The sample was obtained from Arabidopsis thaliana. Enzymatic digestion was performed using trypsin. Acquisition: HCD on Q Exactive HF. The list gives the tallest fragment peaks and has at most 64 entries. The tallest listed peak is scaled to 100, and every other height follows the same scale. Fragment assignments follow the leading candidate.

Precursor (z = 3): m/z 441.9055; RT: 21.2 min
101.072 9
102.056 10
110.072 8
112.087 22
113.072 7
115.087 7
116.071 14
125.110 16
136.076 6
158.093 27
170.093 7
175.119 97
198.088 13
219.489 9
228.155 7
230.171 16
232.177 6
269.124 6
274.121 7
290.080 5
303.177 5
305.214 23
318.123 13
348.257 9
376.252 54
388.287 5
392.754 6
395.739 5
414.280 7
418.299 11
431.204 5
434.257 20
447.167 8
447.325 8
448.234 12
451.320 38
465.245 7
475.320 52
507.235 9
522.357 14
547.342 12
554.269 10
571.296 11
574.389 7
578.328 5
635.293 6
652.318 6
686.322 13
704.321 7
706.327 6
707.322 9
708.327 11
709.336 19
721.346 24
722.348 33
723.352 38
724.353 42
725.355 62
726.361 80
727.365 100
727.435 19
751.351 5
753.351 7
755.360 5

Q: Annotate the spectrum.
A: y1 +R = 175.119, y2 +Q = 303.177, y4 +GM[Oxidation] = 507.235, y5 +Q = 635.293, b1 +[TMTpro]-A = 376.252, b2 +V = 475.320, b3 +V = 574.389, y1-NH3 = 158.093, y5-CH4SO = 571.296, y6-CH4SO = 686.322, a1 = 348.257, a2 = 447.325, immonium Q = 101.072, immonium R-NH3 = 112.087, tag ion = 305.214

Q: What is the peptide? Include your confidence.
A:
#1 [TMTpro]-AVVDQGM[Oxidation]QR	99%

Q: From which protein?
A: Small ribosomal subunit protein uS11c (rps11, P56802), residues 82 to 90.

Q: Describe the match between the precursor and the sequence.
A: The error is +0.7 ppm, given a calculated m/z of 441.9052.

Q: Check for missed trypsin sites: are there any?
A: Missed cleavages: none.

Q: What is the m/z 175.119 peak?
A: The peak at m/z 175.119 is assigned to y1, which represents the last residue (R), charge 1+.